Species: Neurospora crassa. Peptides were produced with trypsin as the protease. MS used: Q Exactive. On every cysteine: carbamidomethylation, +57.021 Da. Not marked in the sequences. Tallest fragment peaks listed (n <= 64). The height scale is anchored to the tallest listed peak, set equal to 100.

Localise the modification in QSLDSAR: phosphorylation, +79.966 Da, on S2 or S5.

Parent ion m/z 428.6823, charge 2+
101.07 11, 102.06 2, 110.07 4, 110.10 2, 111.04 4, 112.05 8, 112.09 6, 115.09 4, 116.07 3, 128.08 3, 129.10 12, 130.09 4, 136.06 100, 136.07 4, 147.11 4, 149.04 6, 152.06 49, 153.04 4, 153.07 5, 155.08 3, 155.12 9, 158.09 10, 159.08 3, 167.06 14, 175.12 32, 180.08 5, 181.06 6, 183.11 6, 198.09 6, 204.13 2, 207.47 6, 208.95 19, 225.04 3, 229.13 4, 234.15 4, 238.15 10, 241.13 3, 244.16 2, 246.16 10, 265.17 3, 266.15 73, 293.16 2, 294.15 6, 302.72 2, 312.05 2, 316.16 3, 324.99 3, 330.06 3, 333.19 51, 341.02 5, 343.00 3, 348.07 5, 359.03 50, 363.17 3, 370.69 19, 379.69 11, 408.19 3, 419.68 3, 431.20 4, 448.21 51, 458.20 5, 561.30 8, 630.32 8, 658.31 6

y3 at 333.19, y4 at 448.21 and y5 at 561.30 can be explained by S2 but not by S5. Site = S2; peptide = QS[Phospho]LDSAR.

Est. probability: 99%
Ions assigned: 333.19 = y3; 448.21 = y4; 175.12 = y1; 101.07 = a1; 379.69 = p-H3PO4(2+); 246.16 = y2; 158.09 = y1-NH3; 561.30 = y5; 630.32 = y6-H3PO4; 112.09 = imm. R-NH3; 198.09 = b2-H3PO4; 229.13 = y2-NH3; 316.16 = y3-NH3; 419.68 = p-H2O(2+)